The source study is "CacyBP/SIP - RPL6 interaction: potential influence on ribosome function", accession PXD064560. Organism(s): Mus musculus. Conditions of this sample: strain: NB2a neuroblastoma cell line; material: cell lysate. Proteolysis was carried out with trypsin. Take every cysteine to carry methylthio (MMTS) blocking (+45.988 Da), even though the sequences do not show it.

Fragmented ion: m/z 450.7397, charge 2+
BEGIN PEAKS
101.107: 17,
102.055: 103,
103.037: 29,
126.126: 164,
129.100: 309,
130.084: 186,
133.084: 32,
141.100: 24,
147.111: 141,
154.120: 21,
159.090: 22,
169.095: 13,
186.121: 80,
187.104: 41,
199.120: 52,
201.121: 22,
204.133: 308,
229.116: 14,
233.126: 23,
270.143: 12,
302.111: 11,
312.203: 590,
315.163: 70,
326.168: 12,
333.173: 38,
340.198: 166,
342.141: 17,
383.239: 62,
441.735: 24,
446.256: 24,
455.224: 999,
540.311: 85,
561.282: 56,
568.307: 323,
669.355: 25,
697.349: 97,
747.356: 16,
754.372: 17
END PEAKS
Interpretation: GPKGDLGEK
Assignment confidence: possible
Competing matches: GPKGDLEGK (unlikely)
Fragment annotation (top candidate):
BEGIN PEAKS
101.107: 17 immonium K,
102.055: 103 immonium E,
103.037: 29 n/a,
126.126: 164 n/a,
129.100: 309 y1-H2O,
130.084: 186 y1-NH3,
133.084: 32 n/a,
141.100: 24 n/a,
147.111: 141 y1,
154.120: 21 n/a,
159.090: 22 n/a,
169.095: 13 n/a,
186.121: 80 int(KG),
187.104: 41 n/a,
199.120: 52 n/a,
201.121: 22 int(DL-CO),
204.133: 308 n/a,
229.116: 14 int(DL),
233.126: 23 n/a,
270.143: 12 n/a,
302.111: 11 n/a,
312.203: 590 a4,
315.163: 70 y3-H2O,
326.168: 12 n/a,
333.173: 38 y3,
340.198: 166 b4,
342.141: 17 n/a,
383.239: 62 n/a,
441.735: 24 precursor-H2O 2+,
446.256: 24 y4,
455.224: 999 b5,
540.311: 85 a6,
561.282: 56 y5,
568.307: 323 b6,
669.355: 25 n/a,
697.349: 97 n/a,
747.356: 16 n/a,
754.372: 17 b8
END PEAKS